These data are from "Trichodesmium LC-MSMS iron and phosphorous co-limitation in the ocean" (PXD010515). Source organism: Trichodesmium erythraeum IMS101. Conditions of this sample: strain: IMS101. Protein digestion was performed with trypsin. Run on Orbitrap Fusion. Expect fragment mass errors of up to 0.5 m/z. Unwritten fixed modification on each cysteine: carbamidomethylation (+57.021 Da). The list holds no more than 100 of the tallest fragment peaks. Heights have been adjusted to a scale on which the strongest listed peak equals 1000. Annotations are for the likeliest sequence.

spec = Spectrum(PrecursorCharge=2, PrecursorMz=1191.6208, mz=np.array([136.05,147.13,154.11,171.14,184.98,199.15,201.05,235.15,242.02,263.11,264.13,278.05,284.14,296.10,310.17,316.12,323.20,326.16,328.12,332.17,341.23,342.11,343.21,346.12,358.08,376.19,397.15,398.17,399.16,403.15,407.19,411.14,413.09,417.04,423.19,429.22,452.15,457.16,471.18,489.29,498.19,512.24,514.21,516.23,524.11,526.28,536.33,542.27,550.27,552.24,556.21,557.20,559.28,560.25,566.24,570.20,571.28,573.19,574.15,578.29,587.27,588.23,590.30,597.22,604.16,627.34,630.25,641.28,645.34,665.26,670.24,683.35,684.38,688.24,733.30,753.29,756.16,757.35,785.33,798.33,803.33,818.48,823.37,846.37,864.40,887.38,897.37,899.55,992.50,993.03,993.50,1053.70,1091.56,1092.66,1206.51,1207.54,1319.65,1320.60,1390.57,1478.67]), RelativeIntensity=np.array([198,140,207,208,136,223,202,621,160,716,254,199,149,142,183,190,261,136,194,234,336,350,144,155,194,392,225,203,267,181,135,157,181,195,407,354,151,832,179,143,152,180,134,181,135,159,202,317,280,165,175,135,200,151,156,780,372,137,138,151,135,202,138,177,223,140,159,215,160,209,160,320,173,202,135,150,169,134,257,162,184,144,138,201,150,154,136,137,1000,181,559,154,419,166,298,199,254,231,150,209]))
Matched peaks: 147.13 y1, 310.17 y2, 423.19 y3, 536.33 y4, 665.26 y5, 1091.56 y9, 1206.51 y10, 1319.65 y11, 263.11 b2, 376.19 b3, 489.29 b4, 733.30 b6, 358.08 b3-H2O, 471.18 b4-H2O, 887.38 b8-H2O, 235.15 a2, 604.16 b5 or y10 2+, 992.50 y8 or b9, 1390.57 y12 or b13, 1092.66 y9 M+1, 1207.54 y10 M+1, 1320.60 y11 M+1
First choice: YVILDEATSALDVPTEEILYK
Estimated probability: 99%
PTMs: none; Chemical formula: C109H172N22O37; Precursor error: +0.7 ppm; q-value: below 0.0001; Source protein: ABC transporter related (Tery_0331, Q119L9); Protein positions: 469-489; Species: Trichodesmium erythraeum; Measured neutral mass: 2381.227 Da; Residues the ladder does not order: Y1-V2, D5-E6, A7-A10, V13-E16